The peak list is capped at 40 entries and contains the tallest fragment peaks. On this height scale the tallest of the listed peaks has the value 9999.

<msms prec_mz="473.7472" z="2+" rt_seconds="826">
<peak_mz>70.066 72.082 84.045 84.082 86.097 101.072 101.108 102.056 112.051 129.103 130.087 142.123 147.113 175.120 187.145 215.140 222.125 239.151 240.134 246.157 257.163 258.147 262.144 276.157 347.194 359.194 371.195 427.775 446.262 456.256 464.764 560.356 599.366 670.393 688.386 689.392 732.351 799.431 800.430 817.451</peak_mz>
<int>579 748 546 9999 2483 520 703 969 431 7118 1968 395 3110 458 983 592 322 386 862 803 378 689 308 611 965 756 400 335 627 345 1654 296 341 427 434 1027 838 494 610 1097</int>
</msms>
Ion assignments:
  147.11 y1
  276.16 y2
  560.36 y4
  689.39 y5
  817.45 y6
  129.10 y1-H2O
  130.09 y1-NH3
  258.15 y2-H2O
  799.43 y6-H2O
  800.43 y6-NH3
  102.06 a1
  84.05 imm. E-H2O
  84.08 imm. K-NH3
  101.07 imm. Q
  101.11 imm. K
Candidate: EQERKEK
Probability correct: 90%
Not ruled out: LTSATNPDK (prob. 5%)
PTMs: none
Elemental formula: C38H67N13O15
Neutral mass: 945.480 Da

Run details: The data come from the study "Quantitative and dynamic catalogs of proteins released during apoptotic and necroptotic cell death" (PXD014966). The analysed material came from Homo sapiens. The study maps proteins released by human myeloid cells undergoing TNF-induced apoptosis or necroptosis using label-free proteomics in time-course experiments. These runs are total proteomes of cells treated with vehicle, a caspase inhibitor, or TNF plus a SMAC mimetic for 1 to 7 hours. The sample: time: 3 h; method: label-free. Proteolytic enzyme: trypsin. The data were collected using HCD fragmentation.